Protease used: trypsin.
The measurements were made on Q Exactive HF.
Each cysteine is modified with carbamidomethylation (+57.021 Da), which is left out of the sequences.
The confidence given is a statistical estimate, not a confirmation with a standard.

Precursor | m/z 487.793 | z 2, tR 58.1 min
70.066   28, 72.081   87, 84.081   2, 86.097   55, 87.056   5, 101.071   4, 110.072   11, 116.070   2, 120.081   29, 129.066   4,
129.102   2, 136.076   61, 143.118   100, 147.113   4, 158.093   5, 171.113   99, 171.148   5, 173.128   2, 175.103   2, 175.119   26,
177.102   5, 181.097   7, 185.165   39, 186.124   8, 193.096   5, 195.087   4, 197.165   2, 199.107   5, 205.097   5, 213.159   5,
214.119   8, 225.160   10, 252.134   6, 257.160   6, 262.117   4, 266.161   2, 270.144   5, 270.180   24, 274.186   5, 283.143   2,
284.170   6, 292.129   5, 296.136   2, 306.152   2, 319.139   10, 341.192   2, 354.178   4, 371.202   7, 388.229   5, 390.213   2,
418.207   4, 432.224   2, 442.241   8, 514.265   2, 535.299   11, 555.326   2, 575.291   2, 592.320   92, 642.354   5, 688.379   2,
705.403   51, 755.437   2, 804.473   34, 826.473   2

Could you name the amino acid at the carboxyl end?
R, that is, arginine.

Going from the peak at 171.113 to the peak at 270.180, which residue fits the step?
The spacing comes out at 99.067. That corresponds to valine (V), residue mass 99.068.

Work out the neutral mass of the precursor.
973.571 Da, found by subtracting 1.00728 from the m/z and multiplying the difference by 2.

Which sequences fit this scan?
AVVIGFNVR (99%)

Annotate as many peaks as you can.
143.118 → a2
171.113 → b2
592.320 → y5
72.081 → imm(V)
86.097 → imm(L/I)
705.403 → y6
185.165 → internal VI-CO
804.473 → y7
120.081 → imm(F)
175.119 → y1
270.180 → b3
535.299 → y4
319.139 → internal GFN
214.119 → internal NV
186.124 → internal NV-CO
371.202 → y3-NH3
257.160 → y2-NH3
205.097 → internal GF
87.056 → imm(N)
213.159 → internal VI
274.186 → y2
388.229 → y3
158.093 → y1-NH3
177.102 → internal GF-CO
262.117 → internal FN
418.207 → internal GFNV
432.224 → internal IGFN
688.379 → y6-NH3
575.291 → y5-NH3